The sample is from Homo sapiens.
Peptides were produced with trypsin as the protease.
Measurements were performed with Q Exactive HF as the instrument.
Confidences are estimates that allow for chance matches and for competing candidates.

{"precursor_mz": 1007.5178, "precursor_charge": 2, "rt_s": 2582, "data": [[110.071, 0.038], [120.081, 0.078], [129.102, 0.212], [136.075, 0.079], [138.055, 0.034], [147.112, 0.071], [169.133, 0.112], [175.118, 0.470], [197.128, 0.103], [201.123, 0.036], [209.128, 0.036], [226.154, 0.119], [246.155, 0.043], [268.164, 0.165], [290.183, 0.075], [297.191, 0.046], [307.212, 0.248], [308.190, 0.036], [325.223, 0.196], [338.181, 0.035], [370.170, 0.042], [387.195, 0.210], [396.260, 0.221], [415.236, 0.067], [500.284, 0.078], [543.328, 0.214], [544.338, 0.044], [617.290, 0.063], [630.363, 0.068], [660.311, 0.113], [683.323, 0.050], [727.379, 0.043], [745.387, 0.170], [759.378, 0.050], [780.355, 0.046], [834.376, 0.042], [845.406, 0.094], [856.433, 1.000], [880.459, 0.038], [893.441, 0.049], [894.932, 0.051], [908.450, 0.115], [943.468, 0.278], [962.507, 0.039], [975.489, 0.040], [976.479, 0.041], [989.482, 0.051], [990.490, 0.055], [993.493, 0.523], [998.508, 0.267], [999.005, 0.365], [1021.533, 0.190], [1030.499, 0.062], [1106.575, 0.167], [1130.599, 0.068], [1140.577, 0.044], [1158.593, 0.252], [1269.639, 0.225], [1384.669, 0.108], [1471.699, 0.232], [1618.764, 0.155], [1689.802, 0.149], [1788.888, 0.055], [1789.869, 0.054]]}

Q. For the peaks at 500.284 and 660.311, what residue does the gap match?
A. Measured gap 160.027 versus residue mass 160.031: a match to cysteine (C) with carbamidomethylation.

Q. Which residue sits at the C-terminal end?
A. Arginine (R).

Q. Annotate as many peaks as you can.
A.
175.118,y1+
387.195,y3+
500.284,y4+
660.311,y5+
759.378,y6+
856.433,y7+
993.493,y8+
1106.575,y9+
1269.639,y10+
1384.669,y11+
1471.699,y12+
1618.764,y13+
1689.802,y14+
845.406,y14++
894.932,y15++
943.468,y16++
226.154,b2+
325.223,b3+
396.260,b4+
543.328,b5+
630.363,b6+
745.387,b7+
908.450,b8+
1021.533,b9+
1158.593,b10+
370.170,y3-NH3+
975.489,y8-H2O+
209.128,b2-NH3+
307.212,b3-H2O+
727.379,b7-H2O+
1140.577,b10-H2O+
880.459,a8+
1130.599,a10+
998.508,precursor-H2O++
999.005,precursor-NH3++
169.133,int PV-CO
197.128,int PV
268.164,int PVA
415.236,int PVAF
617.290,int PVAFSD
110.071,imm(H)
120.081,imm(F)
136.075,imm(Y)

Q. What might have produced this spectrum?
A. KPVAFSDYIHPVC[Carbamidomethyl]LPDR
Assignment confidence: 99%
Not ruled out: none

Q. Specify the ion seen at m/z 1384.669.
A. m/z 1384.669 is y11+: the last 11 residues (DYIHPVCLPDR), charge 1+.

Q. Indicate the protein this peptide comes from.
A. Prothrombin (F2, P00734), residues 470 to 486.

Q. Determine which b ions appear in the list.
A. b2, b3, b4, b5, b6, b7, b8, b9 and b10.